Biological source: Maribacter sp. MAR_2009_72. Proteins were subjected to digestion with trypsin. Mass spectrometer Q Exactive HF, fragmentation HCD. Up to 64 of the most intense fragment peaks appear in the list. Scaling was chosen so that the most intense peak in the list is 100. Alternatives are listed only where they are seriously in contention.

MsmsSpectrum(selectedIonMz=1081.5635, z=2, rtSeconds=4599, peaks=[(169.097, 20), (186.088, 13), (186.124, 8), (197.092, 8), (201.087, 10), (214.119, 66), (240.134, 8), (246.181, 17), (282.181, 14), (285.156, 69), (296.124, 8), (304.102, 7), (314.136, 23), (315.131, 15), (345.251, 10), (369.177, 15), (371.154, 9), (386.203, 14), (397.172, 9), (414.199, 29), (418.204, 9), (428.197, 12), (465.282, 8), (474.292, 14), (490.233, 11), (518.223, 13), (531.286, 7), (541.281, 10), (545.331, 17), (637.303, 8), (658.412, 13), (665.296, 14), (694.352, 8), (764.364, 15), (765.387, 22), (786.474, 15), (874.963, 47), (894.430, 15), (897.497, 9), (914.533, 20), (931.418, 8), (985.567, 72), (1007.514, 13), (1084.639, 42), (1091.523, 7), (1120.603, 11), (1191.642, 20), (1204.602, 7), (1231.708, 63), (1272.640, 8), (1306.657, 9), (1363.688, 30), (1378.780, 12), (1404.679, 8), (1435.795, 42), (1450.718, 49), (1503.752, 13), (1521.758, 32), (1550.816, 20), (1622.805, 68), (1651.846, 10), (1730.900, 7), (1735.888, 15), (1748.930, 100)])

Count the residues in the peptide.
It contains 20 residues.

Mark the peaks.
246.181: y2, 345.251: y3, 474.292: y4, 545.331: y5, 658.412: y6, 786.474: y7, 914.533: y8, 985.567: y9, 1084.639: y10, 1231.708: y11, 1378.780: y12, 1435.795: y13, 1550.816: y14, 1748.930: y16, 874.963: y16^2, 214.119: b2, 285.156: b3, 414.199: b4, 931.418: b9, 897.497: y8-NH3, 1730.900: y16-H2O, 197.092: b2-NH3, 397.172: b4-NH3, 186.124: a2, 386.203: a4, 186.088: internal NA, 201.087: internal AE, 296.124: internal PTD-H2O, 314.136: internal PTD, 315.131: internal NAE, 371.154: internal PTDG, 518.223: internal PTDGF, 665.296: internal PTDGFF

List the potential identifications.
VNAEPTDGFFVAQQLAEVVK [99%]
Apparently also in the isolation window: AGMPAITASGDALLEAYINER, charge 2, m/z 1082.05; its peaks: 418.204: y3, 428.197: b5, 531.286: y4, 541.281: b6, 694.352: y5, 765.387: y6, 894.430: y7, 1007.514: y8, 1120.603: y9, 1191.642: y10, 1306.657: y11, 1363.688: y12, 1450.718: y13, 1521.758: y14, 1622.805: y15, 1735.888: y16